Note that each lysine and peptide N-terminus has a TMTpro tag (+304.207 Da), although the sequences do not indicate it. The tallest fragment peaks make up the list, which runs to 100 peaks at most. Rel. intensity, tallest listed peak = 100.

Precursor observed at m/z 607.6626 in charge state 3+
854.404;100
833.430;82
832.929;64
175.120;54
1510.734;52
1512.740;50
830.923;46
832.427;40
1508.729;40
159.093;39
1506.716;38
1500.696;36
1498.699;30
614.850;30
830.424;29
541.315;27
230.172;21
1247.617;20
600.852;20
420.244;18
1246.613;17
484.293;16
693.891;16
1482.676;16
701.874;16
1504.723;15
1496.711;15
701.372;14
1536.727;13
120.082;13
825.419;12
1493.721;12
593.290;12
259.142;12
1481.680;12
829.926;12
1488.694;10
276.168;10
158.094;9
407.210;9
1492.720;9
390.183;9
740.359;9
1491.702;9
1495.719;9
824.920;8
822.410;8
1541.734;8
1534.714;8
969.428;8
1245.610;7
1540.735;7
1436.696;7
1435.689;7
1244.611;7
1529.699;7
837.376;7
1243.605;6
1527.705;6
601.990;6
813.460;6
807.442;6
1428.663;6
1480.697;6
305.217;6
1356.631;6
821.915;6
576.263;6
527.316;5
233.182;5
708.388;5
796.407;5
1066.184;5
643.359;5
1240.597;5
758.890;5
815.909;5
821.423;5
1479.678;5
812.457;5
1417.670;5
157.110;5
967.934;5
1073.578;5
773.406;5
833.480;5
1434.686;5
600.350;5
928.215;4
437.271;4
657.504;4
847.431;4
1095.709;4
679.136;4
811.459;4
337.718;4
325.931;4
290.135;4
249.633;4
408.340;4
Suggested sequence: DKDNFWMTR (99%)
Mods: only the fixed ones; Elemental formula: C69[13C]14H127N17[15N]4O22S; Calculated monoisotopic mass: 1819.9536 Da; Precursor error: +6.8 ppm; Explained intensity: 30%; Protein match: Actin-related protein 2 (Actr2, P61161); Species: Mus musculus; Measured neutral mass: 1819.966 Da
Interpreted peaks:
ion	m/z
y6	854.40
y1	175.12
imm. W	159.09
b5++	614.85
b4++	541.32
b1	420.24
b3++	484.29
y8++ isotope	701.87
y8++	701.37
imm. F	120.08
y4	593.29
y2-NH3	259.14
y2	276.17
y1-NH3	158.09
y3	407.21
y3-NH3	390.18
y5	740.36
y7	969.43
y6-NH3	837.38
prec-NH3+++	601.99
whole tag	305.22
y4-NH3	576.26
y1-H2O	157.11
b7++	773.41

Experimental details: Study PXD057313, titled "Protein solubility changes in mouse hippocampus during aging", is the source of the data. The specimen is from Mus musculus. Recorded for this sample: run type: fraction series; material: hippocampus; fraction: 9. The digesting enzyme was trypsin. Which instrument and fragmentation? Orbitrap Exploris 480 and HCD.